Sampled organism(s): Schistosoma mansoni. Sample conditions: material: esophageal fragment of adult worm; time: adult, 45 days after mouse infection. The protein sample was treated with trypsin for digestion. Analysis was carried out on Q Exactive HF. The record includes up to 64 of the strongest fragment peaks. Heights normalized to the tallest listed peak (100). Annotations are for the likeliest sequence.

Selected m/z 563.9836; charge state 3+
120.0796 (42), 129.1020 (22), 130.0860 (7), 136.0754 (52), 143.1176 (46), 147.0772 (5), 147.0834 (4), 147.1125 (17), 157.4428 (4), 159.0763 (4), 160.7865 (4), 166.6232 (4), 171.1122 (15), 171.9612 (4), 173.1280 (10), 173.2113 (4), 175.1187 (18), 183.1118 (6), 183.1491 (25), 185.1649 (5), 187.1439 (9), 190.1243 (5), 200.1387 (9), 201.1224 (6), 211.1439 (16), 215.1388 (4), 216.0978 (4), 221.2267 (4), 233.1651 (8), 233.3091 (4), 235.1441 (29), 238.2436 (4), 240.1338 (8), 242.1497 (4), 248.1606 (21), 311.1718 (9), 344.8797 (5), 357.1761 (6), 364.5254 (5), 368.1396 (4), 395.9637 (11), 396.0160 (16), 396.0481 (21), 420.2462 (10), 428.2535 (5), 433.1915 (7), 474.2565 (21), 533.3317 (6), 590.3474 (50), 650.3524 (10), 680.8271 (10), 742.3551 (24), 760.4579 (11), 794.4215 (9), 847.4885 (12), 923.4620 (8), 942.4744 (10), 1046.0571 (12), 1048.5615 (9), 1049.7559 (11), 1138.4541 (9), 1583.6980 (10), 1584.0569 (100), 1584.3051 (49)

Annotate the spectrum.
147.1125 y1; 248.1606 y2; 420.2462 y4; 533.3317 y5; 590.3474 y6; 760.4579 y8; 847.4885 y9; 1048.5615 y12; 171.1122 b2; 129.1020 y1-H2O; 130.0860 y1-NH3; 240.1338 b3-H2O; 311.1718 b4-H2O; 143.1176 a2; 216.0978 int. TGG; 242.1497 int. GLA

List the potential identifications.
GLSAIVTGGSSGLGLATTK (99%)

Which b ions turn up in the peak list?
b2.

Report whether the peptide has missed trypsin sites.
The peptide contains none.